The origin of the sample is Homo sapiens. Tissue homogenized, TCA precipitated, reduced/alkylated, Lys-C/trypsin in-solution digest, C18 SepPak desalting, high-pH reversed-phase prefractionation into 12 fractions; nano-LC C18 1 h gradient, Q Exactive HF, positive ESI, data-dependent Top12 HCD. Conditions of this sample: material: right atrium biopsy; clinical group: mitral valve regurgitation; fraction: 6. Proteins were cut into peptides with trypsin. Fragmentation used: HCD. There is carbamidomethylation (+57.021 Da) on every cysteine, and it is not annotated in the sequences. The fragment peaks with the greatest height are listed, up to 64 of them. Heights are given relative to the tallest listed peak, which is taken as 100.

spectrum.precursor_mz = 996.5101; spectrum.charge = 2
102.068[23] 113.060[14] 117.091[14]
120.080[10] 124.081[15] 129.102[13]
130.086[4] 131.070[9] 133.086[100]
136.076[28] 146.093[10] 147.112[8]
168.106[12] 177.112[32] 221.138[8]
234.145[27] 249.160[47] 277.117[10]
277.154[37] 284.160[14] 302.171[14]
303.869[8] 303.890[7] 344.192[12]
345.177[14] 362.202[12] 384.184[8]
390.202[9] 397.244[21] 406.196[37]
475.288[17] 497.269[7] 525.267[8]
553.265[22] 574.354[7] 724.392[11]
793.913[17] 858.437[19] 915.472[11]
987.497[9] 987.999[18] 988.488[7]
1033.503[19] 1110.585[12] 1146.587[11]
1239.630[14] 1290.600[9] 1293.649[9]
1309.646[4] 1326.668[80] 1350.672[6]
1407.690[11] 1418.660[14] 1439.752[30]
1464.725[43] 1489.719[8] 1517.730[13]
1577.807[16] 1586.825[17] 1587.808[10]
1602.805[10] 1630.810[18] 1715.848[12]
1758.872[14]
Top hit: YLEFISECIIQVLQSK + a sodium ion in place of a proton (+21.982 Da) (site open) [90%]
From protein: Myoglobin (MB, P02144) | Residues: 104-119 | Measured neutral mass: 1991.006 Da
Peak assignments: 120.080 imm(F), 129.102 y(1)-H2O, 130.086 y(1)-NH3, 136.076 imm(Y), 147.112 y(1), 234.145 y(2), 249.160 a(2), 277.117 int. EF, 277.154 b(2), 344.192 y(3)-H2O, 345.177 y(3)-NH3, 362.202 y(3), 390.202 int. LEF, 406.196 b(3), 475.288 y(4), 525.267 a(4), 553.265 b(4), 574.354 y(5), 793.913 y(13)(2+), 858.437 y(14)(2+), 987.497 prec-H2O(2+), 987.999 prec-NH3(2+), 1239.630 y(10), 1290.600 b(10), 1309.646 y(11)-NH3, 1326.668 y(11), 1418.660 b(11), 1439.752 y(12), 1517.730 b(12), 1586.825 y(13), 1630.810 b(13), 1715.848 y(14), 1758.872 b(14)